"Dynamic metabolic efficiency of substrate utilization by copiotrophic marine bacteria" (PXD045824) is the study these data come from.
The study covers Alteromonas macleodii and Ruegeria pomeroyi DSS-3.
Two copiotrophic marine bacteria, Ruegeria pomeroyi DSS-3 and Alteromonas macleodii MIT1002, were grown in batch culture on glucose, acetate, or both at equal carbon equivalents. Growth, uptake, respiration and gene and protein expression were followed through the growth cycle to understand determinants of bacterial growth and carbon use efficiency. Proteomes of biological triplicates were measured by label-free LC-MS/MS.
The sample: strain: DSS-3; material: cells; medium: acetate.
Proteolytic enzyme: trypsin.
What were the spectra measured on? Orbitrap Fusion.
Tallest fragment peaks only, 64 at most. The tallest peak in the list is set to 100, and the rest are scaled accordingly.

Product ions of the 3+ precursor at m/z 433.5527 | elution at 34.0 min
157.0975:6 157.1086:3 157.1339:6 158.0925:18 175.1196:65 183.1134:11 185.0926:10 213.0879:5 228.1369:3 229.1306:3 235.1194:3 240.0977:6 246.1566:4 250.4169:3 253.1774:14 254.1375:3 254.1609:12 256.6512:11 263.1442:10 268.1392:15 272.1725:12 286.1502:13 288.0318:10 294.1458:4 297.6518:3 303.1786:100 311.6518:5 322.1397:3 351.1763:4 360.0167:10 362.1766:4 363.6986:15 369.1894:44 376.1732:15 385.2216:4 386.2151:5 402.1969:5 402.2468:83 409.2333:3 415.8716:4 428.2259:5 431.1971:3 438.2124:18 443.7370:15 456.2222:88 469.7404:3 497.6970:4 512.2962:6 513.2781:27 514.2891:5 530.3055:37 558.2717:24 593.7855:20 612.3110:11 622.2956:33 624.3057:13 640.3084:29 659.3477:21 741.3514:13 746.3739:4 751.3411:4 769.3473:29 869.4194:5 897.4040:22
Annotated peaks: 175.1196: y1 | 246.1566: y2 | 303.1786: y3 | 402.2468: y4 | 530.3055: y5 | 659.3477: y6 | 746.3739: y7 | 254.1609: b2 | 369.1894: b3 | 456.2222: b4 | 640.3084: b6 | 769.3473: b7 | 897.4040: b8 | 157.1086: y1-H2O | 158.0925: y1-NH3 | 229.1306: y2-NH3 | 286.1502: y3-NH3 | 385.2216: y4-NH3 | 513.2781: y5-NH3 | 351.1763: b3-H2O | 438.2124: b4-H2O | 268.1392: b5-H2O++ | 622.2956: b6-H2O | 311.6518: b6-H2O++ | 751.3411: b7-H2O | 376.1732: b7-H2O++ | 428.2259: a4 | 612.3110: a6 | 741.3514: a7 | 157.0975: int VG | 185.0926: int SP | 213.0879: int PD | 228.1369: int QV
Putative peptide: RPDSPSEQVGAR
Est. probability: 0.99
Lower-ranked matches: none in contention
Elemental formula: C52H87N19O20
Monoisotopic mass: 1297.6375 Da
Matched intensity: 76%
Bonds covered: 10 of 11
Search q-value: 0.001
From protein: DNA ligase (ligA, Q5LST6)
Organism: Ruegeria pomeroyi